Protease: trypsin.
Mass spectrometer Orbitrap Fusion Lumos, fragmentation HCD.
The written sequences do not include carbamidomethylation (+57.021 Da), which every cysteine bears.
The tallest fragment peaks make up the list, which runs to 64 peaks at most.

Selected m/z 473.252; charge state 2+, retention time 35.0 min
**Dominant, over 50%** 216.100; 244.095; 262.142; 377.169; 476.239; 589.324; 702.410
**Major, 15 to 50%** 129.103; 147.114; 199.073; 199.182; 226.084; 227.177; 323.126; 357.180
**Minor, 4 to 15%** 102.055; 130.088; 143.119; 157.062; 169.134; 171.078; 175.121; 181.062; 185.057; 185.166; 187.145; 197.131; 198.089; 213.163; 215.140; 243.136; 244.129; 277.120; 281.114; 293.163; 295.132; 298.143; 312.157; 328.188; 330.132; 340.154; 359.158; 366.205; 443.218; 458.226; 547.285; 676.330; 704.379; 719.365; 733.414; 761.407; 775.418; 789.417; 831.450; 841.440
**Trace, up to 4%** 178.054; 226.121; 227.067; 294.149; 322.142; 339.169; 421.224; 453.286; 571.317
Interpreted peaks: y1 147.114, y2 262.142, y3 377.169, y4 476.239, y5 589.324, y6 702.410, y7 831.450, b2 244.095, b3 357.180, y1-H2O 129.103, y1-NH3 130.088, y2-H2O 244.129, y3-H2O 359.158, y4-H2O 458.226, y5-H2O 571.317, b2-H2O 226.084, b2-NH3 227.067, b3-H2O 339.169, b3-NH3 340.154, a2 216.100, IV-CO internal 185.166, II-CO internal 199.182, IV internal 213.163, EI-CO internal 215.140, II internal 227.177, EI internal 243.136, IVD internal 328.188, VDD internal 330.132, IVDD internal 443.218, immonium E 102.055
Peptide: NEIIVDDK
Certainty: almost certain
Also possible: -
Formula: C40H68N10O16 | Theoretical neutral mass: 944.4815 Da | Matched intensity: 75% | Bond coverage: 7 of 7 | Observed mass: 944.489 Da